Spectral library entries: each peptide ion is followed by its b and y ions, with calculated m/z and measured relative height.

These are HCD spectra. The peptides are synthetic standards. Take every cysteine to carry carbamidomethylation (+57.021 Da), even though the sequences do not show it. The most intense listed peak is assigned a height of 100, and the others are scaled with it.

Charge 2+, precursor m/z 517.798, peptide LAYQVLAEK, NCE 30
147.113 10 y1
185.128 43 b2
276.155 9 y2
347.193 25 y3
348.192 6 b3
425.737 20 y7(2+)
460.277 29 y4
476.250 5 b4
559.345 54 y5
575.319 9 b5
687.404 40 y6
688.403 11 b6
850.467 100 y7
921.504 49 y8

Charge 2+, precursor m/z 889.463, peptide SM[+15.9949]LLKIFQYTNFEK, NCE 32
147.113 20 y1
235.075 75 b2
276.155 16 y2
348.159 100 b3
423.224 21 y3
461.243 28 b4
537.267 21 y4
589.338 2 b5
638.314 26 y5
659.346 15 y10(2+)
702.422 23 b6
715.888 13 y11(2+)
751.889 7 b12(2+)
772.430 10 y12(2+)
801.378 31 y6
845.947 2 y13(2+)
849.490 11 b7
929.436 23 y7
977.549 10 b8
1076.505 77 y8
1140.612 3 b9
1189.589 66 y9
1317.684 46 y10
1355.703 2 b11
1430.768 11 y11
1543.852 5 y12

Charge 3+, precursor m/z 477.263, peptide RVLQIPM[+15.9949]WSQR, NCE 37
175.119 13 y1
249.163 3 b4(2+)
256.177 9 b2
303.178 4 y2
369.261 33 b3
390.210 17 y3
410.692 12 y6(2+)
497.319 100 b4
576.289 43 y4
610.404 27 b5
723.324 11 y5
820.377 14 y6
854.492 1 b7

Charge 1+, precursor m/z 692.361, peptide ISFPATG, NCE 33
177.087 20 y2
201.123 5 b2
248.124 6 y3
345.177 100 y4
348.192 2 b3
445.245 4 b4
492.245 19 y5
516.282 2 b5

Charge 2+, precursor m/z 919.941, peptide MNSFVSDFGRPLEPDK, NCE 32
147.113 15 y1
246.091 36 b2
262.140 10 y2
333.123 35 b3
359.193 71 y3
480.191 11 b4
488.235 4 y4
529.785 4 y9(2+)
579.260 4 b5
630.815 5 y11(2+)
680.349 10 y12(2+)
698.372 13 y6
753.883 9 y13(2+)
781.319 3 b7
797.399 13 y14(2+)
854.420 12 y15(2+)
911.495 20 y8
1058.563 43 y9
1141.510 14 b10
1173.590 21 y10
1260.622 100 y11
1351.646 6 b12
1359.690 43 y12
1480.689 47 b13
1506.759 12 y13
1593.791 15 y14
1692.769 7 b15

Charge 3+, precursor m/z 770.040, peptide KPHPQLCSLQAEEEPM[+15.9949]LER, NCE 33
175.119 17 y1
209.126 17 y3(2+)
226.155 85 b2
294.666 1 b5(2+)
304.162 12 y2
331.171 40 y5(2+)
351.208 5 b6(2+)
363.214 25 b3
417.246 12 y3
431.224 8 b7(2+)
474.740 25 b8(2+)
531.282 20 b9(2+)
564.281 6 y4
588.325 8 b5
595.311 36 b10(2+)
630.830 30 b11(2+)
661.334 100 y5
695.351 14 b12(2+)
701.409 13 b6
724.340 2 y12(2+)
759.872 7 b13(2+)
790.376 36 y6
824.393 5 b14(2+)
861.440 11 b7
919.419 52 y7
948.472 28 b8
973.453 3 y16(2+)
1041.983 2 y17(2+)
1048.462 43 y8
1061.556 36 b9
1119.499 57 y9
1189.615 13 b10
1247.557 16 y10
1260.652 7 b11
1389.694 3 b12